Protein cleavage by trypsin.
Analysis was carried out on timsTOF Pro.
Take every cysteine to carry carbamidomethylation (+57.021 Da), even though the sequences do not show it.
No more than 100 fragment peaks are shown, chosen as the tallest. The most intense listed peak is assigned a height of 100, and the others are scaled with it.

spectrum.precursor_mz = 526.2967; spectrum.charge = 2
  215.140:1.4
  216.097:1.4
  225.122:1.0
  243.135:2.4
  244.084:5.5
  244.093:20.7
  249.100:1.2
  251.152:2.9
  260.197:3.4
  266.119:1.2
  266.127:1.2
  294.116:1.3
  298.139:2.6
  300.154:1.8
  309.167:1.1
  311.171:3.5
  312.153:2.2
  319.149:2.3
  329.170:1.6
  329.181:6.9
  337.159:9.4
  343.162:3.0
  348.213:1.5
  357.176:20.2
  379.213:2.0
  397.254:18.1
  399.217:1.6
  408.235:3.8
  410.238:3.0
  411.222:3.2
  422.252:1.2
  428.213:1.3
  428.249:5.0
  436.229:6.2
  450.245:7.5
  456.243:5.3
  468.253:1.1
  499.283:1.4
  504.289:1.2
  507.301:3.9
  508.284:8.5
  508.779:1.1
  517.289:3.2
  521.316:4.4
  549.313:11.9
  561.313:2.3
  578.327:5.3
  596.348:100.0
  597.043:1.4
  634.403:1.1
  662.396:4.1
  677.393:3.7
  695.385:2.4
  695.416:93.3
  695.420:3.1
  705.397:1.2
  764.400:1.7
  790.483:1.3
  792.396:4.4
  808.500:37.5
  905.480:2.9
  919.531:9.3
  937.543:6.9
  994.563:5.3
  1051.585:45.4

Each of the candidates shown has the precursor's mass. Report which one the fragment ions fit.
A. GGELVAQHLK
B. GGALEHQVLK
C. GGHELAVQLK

Best fit: A
Matches among the b and y ions: 13 for A, 6 for B and 5 for C.

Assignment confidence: confident
What each peak is: 215.14: internal-EL-CO, 216.10: a3, 225.12: internal-EL-H2O, 243.14: internal-EL, 244.09: b3, 251.15: internal-HL, 260.20: y2, 300.15: internal-GEL, 329.18: a4, 337.16: internal-AQH, 348.21: y6^2, 357.18: b4, 397.25: y3, 428.25: a5, 436.23: internal-VAQH, 450.25: internal-AQHL, 456.24: b5, 507.30: y4-H2O, 508.28: y4-NH3, 517.29: parent-H2O^2, 596.35: y5, 695.42: y6, 764.40: a8, 792.40: b8, 808.50: y7, 905.48: b9, 919.53: y8-H2O, 937.54: y8, 994.56: y9, 1051.59: parent